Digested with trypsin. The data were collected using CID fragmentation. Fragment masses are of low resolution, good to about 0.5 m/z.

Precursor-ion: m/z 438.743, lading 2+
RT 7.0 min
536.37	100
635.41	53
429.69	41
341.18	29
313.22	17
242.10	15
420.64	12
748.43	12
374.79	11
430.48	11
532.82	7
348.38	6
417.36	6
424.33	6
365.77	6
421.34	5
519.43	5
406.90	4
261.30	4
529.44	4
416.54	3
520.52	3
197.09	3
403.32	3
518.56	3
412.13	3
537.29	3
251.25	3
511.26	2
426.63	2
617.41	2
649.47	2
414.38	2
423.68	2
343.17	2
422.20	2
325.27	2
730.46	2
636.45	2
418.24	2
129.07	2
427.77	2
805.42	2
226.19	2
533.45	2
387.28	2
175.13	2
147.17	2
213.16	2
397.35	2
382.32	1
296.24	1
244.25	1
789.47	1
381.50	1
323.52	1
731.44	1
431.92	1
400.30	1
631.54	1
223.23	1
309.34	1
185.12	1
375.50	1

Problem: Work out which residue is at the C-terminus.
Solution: K, that is, lysine.

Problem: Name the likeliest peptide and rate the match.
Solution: AGLVTSSNK
Posterior probability: 99%

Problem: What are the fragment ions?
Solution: 261.30 [y2] | 348.38 [y3] | 536.37 [y5] | 635.41 [y6] | 748.43 [y7] | 374.79 [y7++] | 403.32 [y8++] | 242.10 [b3] | 341.18 [b4] | 529.44 [b6] | 417.36 [y4-H2O] | 519.43 [y5-NH3] | 617.41 [y6-H2O] | 424.33 [b5-H2O] | 511.26 [b6-H2O] | 313.22 [a4] | 414.38 [a5] | 429.69 [prec-H2O++] | 537.29 [y5 M+1] | 636.45 [y6 M+1]

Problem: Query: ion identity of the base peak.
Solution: Ion: y5. m/z: 536.37. Corresponds to the last 5 residues (TSSNK), charge 1+.

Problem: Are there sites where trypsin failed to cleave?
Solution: Missed cleavages: none.

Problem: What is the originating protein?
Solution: Fascin (A0A8W8NIX7), residues 19 to 27; the same sequence is also encoded elsewhere (other genes: 2).